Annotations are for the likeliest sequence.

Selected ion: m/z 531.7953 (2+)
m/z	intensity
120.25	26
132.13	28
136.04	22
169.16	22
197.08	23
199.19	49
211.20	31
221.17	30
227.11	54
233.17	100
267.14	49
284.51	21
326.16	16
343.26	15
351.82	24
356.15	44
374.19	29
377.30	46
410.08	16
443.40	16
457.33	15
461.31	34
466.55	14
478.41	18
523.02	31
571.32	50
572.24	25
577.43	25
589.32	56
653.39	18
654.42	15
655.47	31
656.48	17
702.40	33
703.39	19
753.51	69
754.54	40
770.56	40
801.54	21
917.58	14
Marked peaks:
y1 +I 132.13
y2 +T 233.17
b2 +(+26.02)-IS 227.11
b3 +F 374.19
b4 +S 461.31
b5 +Q 589.32
b6 +L 702.40
y3-H2O 343.26
y4-NH3 457.33
b3-H2O 356.15
b5-H2O 571.32
a2 199.19
p-H2O²⁺ 523.02
imm. F 120.25
b6+i 703.39
Hits: {"(+26.02)-ISFSQLQTI": 0.85}
Mods: an acetaldehyde adduct on the N-terminus
Monoisotopic mass: 1061.5757 Da
Error: +0.3 ppm
Explained intensity: 47%
Stretches of unproven order: I1-S2

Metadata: Sampled organism(s): Arabidopsis thaliana. Affinity purification-mass spectrometry was used to identify proteins interacting with the Arabidopsis histone H3K4 methyltransferase SDG2 and the COMPASS-like subunit S2Lb. Immunoprecipitates from myc-SDG2 and S2Lb-GFP expressing seedlings were compared with wild-type seedling controls across biological replicates. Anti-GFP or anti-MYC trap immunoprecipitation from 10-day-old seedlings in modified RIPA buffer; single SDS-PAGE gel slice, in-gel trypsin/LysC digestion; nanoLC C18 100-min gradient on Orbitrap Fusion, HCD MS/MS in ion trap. Sample details: material: seedlings; time: 10 days old. The protease used was trypsin. Acquired on Orbitrap Fusion. MS2 resolution: low (0.5 m/z tolerance).